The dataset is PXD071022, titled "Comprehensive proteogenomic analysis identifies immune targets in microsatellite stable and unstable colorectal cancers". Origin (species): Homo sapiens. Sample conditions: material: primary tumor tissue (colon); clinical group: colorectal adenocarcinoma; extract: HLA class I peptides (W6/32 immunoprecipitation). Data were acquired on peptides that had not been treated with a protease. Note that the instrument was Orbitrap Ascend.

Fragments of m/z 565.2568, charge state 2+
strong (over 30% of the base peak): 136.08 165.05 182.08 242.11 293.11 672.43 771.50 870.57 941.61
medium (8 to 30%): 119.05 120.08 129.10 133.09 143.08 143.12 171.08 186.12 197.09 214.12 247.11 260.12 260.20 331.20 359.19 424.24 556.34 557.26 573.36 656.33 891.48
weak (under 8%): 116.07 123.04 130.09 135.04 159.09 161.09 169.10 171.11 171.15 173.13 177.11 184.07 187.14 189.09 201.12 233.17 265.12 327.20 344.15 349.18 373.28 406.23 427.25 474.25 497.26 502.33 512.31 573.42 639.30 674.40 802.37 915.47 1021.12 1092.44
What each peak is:
136.08 → Imm-Y
182.08 → y1
186.12 → a2
197.09 → b2-NH3
214.12 → b2
293.11 → y2-H2O
327.20 → b3
344.15 → internal LDD
557.26 → b5
639.30 → b6-NH3
656.33 → b6
802.37 → b7-NH3
Matches:
1) NVLDDVYEY (prob. 99%)
Modifications: none | Molecular formula: C51H72N10O19 | Error: +1.4 ppm | Intensity explained: 26% | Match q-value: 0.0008 | Residues whose order the peaks leave open: N1-V2, Y7-E8
Probable second peptide in the scan: STAVVVAELLK, 2+, precursor 565.35. Ions: b2 189.09, b3 260.12, y2 260.20, b4 359.19, y3 373.28, y4 502.33, y5 573.36, y6 672.43, y7 771.50, y8 870.57, y9 941.61